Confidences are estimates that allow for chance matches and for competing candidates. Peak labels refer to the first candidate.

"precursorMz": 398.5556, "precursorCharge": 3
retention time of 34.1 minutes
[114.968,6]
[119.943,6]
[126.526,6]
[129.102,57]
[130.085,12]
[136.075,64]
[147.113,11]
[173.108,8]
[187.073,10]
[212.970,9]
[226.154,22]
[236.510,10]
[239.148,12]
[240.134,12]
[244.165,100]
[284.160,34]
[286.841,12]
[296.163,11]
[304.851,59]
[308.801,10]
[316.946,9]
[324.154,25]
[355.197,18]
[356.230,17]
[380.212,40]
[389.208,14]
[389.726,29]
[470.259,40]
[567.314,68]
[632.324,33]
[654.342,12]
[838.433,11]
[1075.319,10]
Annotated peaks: y1 +K (147.113), y2 +P (244.165), y4 +PE (470.259), y5 +P (567.314), y5^2+ (284.160), y6 +S (654.342), y8 +PS (838.433), b3 +VKQ (356.230), y1-18 (129.102), y1-17 (130.085), y2-18 (226.154), y3-18 (355.197), PPE internal (324.154)
Best candidate: VKQPSSPPEPK
Match confidence: 99%
Modifications: none
Theoretical neutral mass: 1192.6452 Da
Neutral mass: 1192.645 Da

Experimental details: Organism: Arabidopsis thaliana. The study asks whether the stress granule protein TSN acts as a scaffold for stress granule composition in Arabidopsis. GFP-RBP47 protein complexes were immunoprecipitated from leaves of wild-type and tsn1 tsn2 double knockout plants under normal (23°C) or heat stress (39°C, 60 min) conditions. Free-GFP plants were the control, with two biological replicates. Sample conditions: material: leaf; extract: anti-GFP immunoprecipitate, on-bead tryptic digest. Cleaved with trypsin. Note that the instrument was LTQ Orbitrap.